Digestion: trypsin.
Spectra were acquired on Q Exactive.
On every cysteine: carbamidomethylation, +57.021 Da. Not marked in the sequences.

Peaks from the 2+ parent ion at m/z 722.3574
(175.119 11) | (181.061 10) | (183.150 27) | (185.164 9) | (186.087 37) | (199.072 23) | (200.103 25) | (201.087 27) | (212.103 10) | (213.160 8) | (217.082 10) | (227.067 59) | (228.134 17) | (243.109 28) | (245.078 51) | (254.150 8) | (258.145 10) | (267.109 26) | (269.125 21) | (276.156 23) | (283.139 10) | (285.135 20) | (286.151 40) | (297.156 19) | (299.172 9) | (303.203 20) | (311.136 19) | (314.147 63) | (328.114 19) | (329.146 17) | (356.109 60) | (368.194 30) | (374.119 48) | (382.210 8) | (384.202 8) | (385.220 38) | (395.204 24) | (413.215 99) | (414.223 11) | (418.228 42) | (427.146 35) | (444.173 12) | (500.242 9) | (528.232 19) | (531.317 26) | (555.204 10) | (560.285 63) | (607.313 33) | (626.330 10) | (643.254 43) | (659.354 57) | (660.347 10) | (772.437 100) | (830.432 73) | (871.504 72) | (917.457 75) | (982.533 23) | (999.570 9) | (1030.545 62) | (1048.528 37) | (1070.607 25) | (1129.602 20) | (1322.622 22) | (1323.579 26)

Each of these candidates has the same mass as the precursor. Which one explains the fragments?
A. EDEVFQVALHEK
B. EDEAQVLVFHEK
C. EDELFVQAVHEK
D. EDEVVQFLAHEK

Choice B, EDEAQVLVFHEK.

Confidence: firm
Explained peaks:
185.164,internal VL-CO
200.103,internal AQ
201.087,internal EA
213.160,internal VL
217.082,a2
227.067,b2-H2O
228.134,internal QV
245.078,b2
258.145,y2-H2O
267.109,internal HE
276.156,y2
285.135,internal FH
299.172,internal AQV
311.136,internal EAQ-H2O
329.146,internal EAQ
356.109,b3-H2O
374.119,b3
384.202,internal VFH
395.204,y3-H2O
413.215,y3
427.146,b4-H2O
444.173,internal DEAQ
555.204,b5-H2O
560.285,y4
659.354,y5
772.437,y6
871.504,y7
982.533,y8-NH3
999.570,y8
1070.607,y9